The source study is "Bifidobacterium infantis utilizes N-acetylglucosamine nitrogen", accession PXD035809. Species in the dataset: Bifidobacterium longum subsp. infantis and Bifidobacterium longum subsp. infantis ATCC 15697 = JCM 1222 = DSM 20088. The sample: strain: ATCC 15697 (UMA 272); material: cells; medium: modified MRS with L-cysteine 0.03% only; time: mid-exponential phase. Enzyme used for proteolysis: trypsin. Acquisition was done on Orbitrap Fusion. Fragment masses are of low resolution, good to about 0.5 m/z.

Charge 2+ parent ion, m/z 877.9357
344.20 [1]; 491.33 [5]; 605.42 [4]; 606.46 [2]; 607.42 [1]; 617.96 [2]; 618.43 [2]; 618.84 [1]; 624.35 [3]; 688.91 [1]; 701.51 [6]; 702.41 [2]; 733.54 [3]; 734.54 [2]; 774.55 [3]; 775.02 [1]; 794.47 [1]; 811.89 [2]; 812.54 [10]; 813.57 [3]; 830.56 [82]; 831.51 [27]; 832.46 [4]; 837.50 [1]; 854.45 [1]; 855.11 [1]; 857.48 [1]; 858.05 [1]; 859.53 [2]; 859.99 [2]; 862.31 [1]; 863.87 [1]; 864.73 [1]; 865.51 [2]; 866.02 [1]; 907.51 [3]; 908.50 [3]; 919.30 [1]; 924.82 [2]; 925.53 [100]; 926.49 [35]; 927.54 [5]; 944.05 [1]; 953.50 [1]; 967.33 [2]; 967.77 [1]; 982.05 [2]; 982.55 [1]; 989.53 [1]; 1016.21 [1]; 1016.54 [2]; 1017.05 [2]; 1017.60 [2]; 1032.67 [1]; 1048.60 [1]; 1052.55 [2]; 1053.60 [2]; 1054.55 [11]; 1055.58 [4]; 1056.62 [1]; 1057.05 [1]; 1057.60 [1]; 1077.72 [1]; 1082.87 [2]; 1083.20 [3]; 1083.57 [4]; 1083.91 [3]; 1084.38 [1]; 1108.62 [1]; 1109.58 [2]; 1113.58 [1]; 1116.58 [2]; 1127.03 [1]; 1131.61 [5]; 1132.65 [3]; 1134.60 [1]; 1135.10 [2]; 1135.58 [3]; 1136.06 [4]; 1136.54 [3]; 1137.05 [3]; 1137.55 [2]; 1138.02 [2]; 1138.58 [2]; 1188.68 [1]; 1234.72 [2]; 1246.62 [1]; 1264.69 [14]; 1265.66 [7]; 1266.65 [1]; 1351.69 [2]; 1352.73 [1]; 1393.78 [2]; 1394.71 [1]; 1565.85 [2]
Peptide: FTIEPLEPGFGYTLGN 99%
Mods: none; Intensity explained: 72%; Backbone bonds with an ion: 7 of 15; Observed mass: 1753.857 Da; Residues the ladder does not order: F1-I3, P5-L6, G9-F10, G11-Y12, T13-N16
Assigned peaks: 491.33 = b4 | 624.35 = y6 | 701.51 = b6 | 702.41 = b6 M+1 | 812.54 = b7-H2O | 813.57 = b7-H2O M+1 | 830.56 = b7 | 831.51 = b7 M+1 | 907.51 = y9-H2O | 925.53 = y9 | 926.49 = y9 M+1 | 927.54 = b8 | 1054.55 = y10 | 1055.58 = y10 M+1 | 1131.61 = b10 | 1132.65 = b10 M+1 | 1264.69 = y12 | 1265.66 = y12 M+1 | 1351.69 = b12 | 1352.73 = b12 M+1 | 1393.78 = y13 | 1394.71 = y13 M+1